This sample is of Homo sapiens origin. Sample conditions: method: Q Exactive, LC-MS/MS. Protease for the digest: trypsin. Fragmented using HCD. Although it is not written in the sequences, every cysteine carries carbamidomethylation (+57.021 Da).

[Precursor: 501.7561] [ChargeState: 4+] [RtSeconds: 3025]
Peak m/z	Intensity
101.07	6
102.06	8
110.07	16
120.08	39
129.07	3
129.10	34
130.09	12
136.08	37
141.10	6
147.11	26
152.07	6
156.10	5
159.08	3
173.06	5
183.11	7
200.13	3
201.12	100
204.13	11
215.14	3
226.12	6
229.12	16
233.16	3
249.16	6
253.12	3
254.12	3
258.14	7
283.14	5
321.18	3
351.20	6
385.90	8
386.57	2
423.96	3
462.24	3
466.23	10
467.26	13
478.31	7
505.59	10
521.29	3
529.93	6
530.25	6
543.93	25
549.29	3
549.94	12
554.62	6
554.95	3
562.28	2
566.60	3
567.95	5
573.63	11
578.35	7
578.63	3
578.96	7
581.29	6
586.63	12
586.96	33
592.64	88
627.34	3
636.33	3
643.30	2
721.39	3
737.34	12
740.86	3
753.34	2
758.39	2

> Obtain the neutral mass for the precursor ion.
From (m/z − 1.00728) × 4 we get 2002.995 Da.

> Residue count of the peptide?
The peptide is 17 residues long.

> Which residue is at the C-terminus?
K = lysine.

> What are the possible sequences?
1. DLGGFDEDAEPRRSRRK, probability 0.99

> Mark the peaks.
201.12 = a2, 592.64 = y15^3, 120.08 = Imm-F, 129.10 = y1-18, 147.11 = y1, 229.12 = b2, 467.26 = y11^3, 130.09 = y1-17, 573.63 = y14^3, 505.59 = y12^3, 385.90 = y9^3, 102.06 = Imm-E, 478.31 = y7^2, 578.35 = y9^2, 258.14 = a3, 554.62 = y13^3, 627.34 = y10-17^2

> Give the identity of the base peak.
That peak, m/z 201.12, is a2: the first 2 residues (DL), charge 1+, minus CO.

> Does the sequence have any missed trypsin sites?
The number of missed sites is 4: after R12, R13, R15 and R16.